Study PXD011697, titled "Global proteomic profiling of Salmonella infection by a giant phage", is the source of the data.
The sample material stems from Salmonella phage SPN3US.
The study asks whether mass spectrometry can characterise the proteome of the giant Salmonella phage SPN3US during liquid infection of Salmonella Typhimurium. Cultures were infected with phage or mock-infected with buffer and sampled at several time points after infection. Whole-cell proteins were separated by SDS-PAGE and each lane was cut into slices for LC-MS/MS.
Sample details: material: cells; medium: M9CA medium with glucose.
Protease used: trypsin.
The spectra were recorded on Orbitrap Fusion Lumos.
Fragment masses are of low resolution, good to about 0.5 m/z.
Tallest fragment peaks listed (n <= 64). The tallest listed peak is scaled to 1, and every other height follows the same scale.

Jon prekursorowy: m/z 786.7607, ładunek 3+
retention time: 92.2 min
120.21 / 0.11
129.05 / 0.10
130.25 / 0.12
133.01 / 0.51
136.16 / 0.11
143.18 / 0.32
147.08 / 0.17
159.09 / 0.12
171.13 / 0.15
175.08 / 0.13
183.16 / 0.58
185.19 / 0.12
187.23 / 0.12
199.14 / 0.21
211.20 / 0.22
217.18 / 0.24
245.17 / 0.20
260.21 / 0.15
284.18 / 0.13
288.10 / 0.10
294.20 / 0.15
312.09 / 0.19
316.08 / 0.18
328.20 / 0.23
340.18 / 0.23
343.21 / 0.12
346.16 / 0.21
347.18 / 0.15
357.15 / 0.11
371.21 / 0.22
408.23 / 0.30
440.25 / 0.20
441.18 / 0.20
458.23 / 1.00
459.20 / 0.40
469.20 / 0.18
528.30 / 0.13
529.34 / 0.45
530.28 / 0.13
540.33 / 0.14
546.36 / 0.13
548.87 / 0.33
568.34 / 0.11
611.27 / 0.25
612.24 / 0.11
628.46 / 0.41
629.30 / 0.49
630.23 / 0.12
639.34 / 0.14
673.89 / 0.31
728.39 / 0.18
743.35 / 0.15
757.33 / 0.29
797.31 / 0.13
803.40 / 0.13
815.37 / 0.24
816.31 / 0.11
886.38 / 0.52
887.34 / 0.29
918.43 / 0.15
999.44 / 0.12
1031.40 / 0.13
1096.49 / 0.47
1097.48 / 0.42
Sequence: GIPFTLSTVSVC[Carbamidomethyl]PIEEVAPTIK (0.65); or GIPFTLSTVSVC[Carbamidomethyl]PIEEVAPTLK (0.35)
These differ only by I and L, which have the same mass.
Precursor neutral mass: 2357.260 Da
Fragment assignments under the best match: 147.08 (y1 +K), 260.21 (y2 +I), 458.23 (y4 +PT), 529.34 (y5 +A), 628.46 (y6 +V), 757.33 (y7 +E), 886.38 (y8 +E), 1096.49 (y10 +PI), 548.87 (y10++), 171.13 (b2 +GI), 629.30 (b6), 129.05 (y1-H2O), 343.21 (y3-H2O), 440.25 (y4-H2O), 441.18 (y4-NH3), 143.18 (a2), 611.27 (b6-H2O or y6-NH3), 999.44 (y9 or b19++), 120.21 (Imm-F), 459.20 (y4 isotope), 530.28 (y5 isotope), 630.23 (b6 isotope), 887.34 (y8 isotope)